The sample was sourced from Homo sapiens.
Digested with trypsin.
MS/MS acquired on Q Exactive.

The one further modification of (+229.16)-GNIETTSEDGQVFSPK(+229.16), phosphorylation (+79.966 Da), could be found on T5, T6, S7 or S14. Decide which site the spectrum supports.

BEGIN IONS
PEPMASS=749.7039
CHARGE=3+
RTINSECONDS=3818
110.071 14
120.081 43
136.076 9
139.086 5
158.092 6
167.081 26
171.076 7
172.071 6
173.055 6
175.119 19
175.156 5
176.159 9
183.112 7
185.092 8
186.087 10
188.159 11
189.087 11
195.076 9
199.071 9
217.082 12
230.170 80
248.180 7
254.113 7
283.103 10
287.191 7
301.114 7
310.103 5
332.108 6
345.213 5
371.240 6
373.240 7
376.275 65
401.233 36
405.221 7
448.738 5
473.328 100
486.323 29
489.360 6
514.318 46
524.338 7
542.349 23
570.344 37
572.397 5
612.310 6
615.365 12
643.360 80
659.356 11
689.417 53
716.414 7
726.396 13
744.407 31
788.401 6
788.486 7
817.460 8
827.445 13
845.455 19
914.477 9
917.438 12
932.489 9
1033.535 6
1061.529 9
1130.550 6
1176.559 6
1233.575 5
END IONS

It sits on S14: (+229.16)-GNIETTSEDGQVFS(+79.97)PK(+229.16). A modification at S14 accounts for b7 at 932.489, b8 at 1061.529 and b9 at 1176.559, whereas one at S7 does not. The ion evidence from b6 at 845.455, b7 at 932.489 and b8 at 1061.529 matches a modified S14 and not a modification on T6. Localization to S14 is in line with b5 at 744.407, b6 at 845.455 and b7 at 932.489; localization to T5 is not.

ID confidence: 99%
Assigned peaks: 376.275 [y1], 473.328 [y2], 287.191 [b1], 401.233 [b2], 514.318 [b3], 643.360 [b4], 744.407 [b5], 845.455 [b6], 932.489 [b7], 1061.529 [b8], 1176.559 [b9], 1233.575 [b10], 542.349 [y3-H3PO4], 689.417 [y4-H3PO4], 345.213 [y4-H3PO4++], 788.486 [y5-H3PO4], 726.396 [b5-H2O], 827.445 [b6-H2O], 914.477 [b7-H2O], 373.240 [a2], 486.323 [a3], 615.365 [a4], 716.414 [a5], 817.460 [a6], 1033.535 [a8], 158.092 [internal GQ-CO], 171.076 [internal TS-H2O], 173.055 [internal DG], 186.087 [internal GQ], 189.087 [internal TS], 199.071 [internal SE-H2O], 217.082 [internal SE], 301.114 [internal DGQ], 332.108 [internal SED], 120.081 [immonium F], 230.170 [cleaved tag]